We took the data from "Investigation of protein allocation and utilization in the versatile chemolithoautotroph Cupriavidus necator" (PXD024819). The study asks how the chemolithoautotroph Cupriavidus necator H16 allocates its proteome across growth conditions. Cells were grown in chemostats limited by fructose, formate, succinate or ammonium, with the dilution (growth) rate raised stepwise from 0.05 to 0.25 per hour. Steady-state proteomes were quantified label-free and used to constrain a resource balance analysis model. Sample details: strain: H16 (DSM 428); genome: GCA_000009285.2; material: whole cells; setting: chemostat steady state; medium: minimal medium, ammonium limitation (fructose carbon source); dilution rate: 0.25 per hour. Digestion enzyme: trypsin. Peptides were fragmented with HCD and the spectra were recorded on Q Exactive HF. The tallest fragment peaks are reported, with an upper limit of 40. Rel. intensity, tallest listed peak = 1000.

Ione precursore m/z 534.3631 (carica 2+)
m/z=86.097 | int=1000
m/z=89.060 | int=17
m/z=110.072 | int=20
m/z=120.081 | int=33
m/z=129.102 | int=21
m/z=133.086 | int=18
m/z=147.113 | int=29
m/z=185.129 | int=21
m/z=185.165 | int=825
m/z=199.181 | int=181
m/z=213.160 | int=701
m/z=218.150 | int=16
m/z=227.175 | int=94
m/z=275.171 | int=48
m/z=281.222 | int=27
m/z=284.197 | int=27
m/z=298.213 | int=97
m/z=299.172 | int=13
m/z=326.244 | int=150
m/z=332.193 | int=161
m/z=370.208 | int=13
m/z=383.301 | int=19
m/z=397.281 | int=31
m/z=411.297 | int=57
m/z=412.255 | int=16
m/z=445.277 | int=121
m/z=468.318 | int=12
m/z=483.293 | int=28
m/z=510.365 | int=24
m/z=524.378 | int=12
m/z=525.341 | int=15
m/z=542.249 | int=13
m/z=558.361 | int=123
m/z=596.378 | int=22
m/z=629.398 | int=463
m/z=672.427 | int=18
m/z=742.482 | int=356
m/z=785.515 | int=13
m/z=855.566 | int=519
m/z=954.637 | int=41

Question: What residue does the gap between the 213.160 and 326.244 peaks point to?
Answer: Observed 113.084, residue mass 113.084, matched to leucine or isoleucine (L/I).

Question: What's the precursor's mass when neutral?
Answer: Take the m/z, subtract 1.00728, multiply what remains by 2, and you get 1066.712 Da.

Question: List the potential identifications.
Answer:
1) IVIIALLGGAK, near certain

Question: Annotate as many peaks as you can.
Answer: y1 at 147.11; y2 at 218.15; y3 at 275.17; y4 at 332.19; y5 at 445.28; y6 at 558.36; y7 at 629.40; y8 at 742.48; y9 at 855.57; y10 at 954.64; b2 at 213.16; b3 at 326.24; b5 at 510.37; y1-H2O at 129.10; a2 at 185.17; IA internal at 185.13; II-CO internal at 199.18; II internal at 227.18; LLG internal at 284.20; IIA internal at 298.21; LGGA internal at 299.17; VIIA internal at 397.28; IIAL internal at 411.30; immonium L/I at 86.10

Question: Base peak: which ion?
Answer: At m/z 86.097: immonium L/I, corresponding to the immonium ion of leucine or isoleucine.